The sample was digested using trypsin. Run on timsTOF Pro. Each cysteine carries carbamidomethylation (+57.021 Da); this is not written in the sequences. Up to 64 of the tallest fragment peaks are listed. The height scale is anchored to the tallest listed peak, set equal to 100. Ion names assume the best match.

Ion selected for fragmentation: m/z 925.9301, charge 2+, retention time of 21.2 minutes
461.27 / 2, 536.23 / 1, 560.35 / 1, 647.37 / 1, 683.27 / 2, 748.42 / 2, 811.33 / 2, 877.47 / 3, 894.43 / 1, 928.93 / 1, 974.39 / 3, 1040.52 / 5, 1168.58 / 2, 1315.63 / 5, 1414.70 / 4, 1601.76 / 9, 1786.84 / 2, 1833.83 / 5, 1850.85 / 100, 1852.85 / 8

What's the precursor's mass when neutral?
1849.846 Da, calculated as (m/z − 1.00728) × 2.

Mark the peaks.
{"y4": 461.27, "y6 +SV": 647.37, "y7 +T": 748.42, "y8 +E": 877.47, "y9 +Y": 1040.52, "y10 +Q": 1168.58, "y11 +M[Oxidation]": 1315.63, "y12 +V": 1414.70, "b5": 536.23, "b6 +M[Oxidation]": 683.27, "b7 +Q": 811.33, "b8 +Y": 974.39, "parent": 1850.85}

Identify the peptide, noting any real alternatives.
SYGEVM[Oxidation]QYETSVQVSK
Certainty: 0.99
Next best: none found

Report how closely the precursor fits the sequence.
With a calculated m/z of 925.9275, the error comes to +2.8 ppm.

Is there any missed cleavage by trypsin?
No missed cleavages.